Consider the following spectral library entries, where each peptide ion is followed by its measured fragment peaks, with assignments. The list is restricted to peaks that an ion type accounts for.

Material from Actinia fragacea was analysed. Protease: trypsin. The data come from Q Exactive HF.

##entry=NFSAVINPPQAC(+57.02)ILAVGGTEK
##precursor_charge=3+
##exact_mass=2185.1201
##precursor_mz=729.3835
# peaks
720.876: 100.0 [y14++]
120.081: 54.0 [F immonium]
234.123: 52.1 [a2]
774.432: 41.1 [y8]
262.118: 40.6 [b2]
129.102: 37.6 [y1-H2O]
491.243: 34.6 [y5]
661.348: 34.4 [y7]
147.113: 31.6 [y1]
101.071: 23.6 [Q immonium]
402.176: 22.4 [b4-H2O]
519.253: 19.0 [b5]
258.144: 17.4 [y2-H2O]
590.310: 15.8 [y6]
1118.570: 14.6 [y11]
130.086: 14.6 [y1-NH3]
1344.694: 14.3 [y13 iso1]
394.207: 14.0 [int PPQA]
102.055: 12.8 [E immonium]
133.042: 12.5 [C(cam) immonium]
1343.683: 12.5 [y13]
331.139: 11.8 [b3-H2O]
323.170: 11.8 [int PPQ]
887.514: 11.7 [y9]
1047.545: 11.7 [y10]
1440.738: 11.6 [y14]
228.133: 11.4 [int AVG]
632.337: 11.1 [b6]
672.852: 10.7 [y13++ iso1]
420.187: 10.2 [b4]
672.346: 9.8 [y13++]
502.229: 7.9 [b5-NH3]
434.221: 7.3 [y4]
130.065: 6.2 [y2-NH3++]
Probability correct: 99%